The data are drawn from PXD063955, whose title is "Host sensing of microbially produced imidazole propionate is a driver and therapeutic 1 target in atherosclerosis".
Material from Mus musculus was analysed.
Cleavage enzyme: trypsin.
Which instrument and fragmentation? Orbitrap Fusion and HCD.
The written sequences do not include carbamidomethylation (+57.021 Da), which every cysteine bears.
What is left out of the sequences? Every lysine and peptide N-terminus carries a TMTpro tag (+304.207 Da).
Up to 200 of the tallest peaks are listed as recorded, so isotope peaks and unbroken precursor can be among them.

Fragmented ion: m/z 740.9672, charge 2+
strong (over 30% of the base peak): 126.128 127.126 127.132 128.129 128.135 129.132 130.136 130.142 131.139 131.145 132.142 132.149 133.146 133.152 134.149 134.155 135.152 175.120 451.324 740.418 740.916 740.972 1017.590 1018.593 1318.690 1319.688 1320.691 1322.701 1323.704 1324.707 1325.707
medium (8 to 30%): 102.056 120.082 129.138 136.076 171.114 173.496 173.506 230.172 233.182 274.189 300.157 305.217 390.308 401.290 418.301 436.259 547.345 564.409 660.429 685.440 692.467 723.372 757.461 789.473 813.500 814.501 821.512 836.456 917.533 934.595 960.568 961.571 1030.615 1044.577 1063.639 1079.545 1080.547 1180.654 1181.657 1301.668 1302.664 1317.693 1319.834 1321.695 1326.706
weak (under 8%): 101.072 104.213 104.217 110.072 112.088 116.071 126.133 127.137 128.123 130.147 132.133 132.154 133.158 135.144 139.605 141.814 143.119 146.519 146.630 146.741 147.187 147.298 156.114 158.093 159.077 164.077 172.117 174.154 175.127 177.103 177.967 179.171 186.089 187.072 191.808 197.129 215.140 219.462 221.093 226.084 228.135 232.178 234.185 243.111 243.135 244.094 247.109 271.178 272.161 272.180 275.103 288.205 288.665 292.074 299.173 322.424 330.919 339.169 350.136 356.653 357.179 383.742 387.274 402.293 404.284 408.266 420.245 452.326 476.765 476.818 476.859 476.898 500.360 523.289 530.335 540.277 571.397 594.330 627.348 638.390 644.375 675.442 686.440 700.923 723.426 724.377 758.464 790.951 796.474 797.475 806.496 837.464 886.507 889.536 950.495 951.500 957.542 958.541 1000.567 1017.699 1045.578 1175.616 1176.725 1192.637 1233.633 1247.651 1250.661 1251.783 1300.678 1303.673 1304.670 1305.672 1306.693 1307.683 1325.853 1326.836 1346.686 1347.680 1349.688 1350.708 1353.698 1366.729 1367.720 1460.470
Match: LELEQLK
Match probability: 99%
Other candidates: none
Modified residues: only the fixed ones; Error: +2.7 ppm; Cleavages seen: 6 of 6; Source protein: Protein FAM114A2 (Fam114a2, Q8VE88); Organism: Mus musculus; Neutral mass: 1479.920 Da
Ion assignments: 451.324 y1, 564.409 y2, 692.467 y3, 821.512 y4, 934.595 y5, 1063.639 y6, 418.301 b1, 547.345 b2, 660.429 b3, 789.473 b4, 917.533 b5, 1030.615 b6, 675.442 y3-NH3, 390.308 a1, 889.536 a5, 740.972 parent^2+, 101.072 imm(Q), 102.056 imm(E), 305.217 tag ion, 126.128 reporter, 126.133 reporter, 127.126 reporter, 127.132 reporter, 127.137 reporter, 128.123 reporter, 128.129 reporter, 128.135 reporter, 129.132 reporter, 129.138 reporter, 130.136 reporter, 130.142 reporter, 130.147 reporter, 131.139 reporter, 131.145 reporter, 132.133 reporter, 132.142 reporter, 132.149 reporter, 132.154 reporter, 133.146 reporter, 133.152 reporter, 133.158 reporter, 134.149 reporter, 134.155 reporter, 135.144 reporter, 135.152 reporter, 452.326 y1 isotope
Probable co-eluting peptide: MSAEINEIIR (2+, m/z 740.41): 175.120 y1, 288.205 y2, 401.290 y3, 523.289 b2, 530.335 y4, 594.330 b3, 644.375 y5, 723.372 b4, 757.461 y6, 836.456 b5, 886.507 y7, 950.495 b6, 957.542 y8, 1044.577 y9, 1079.545 b7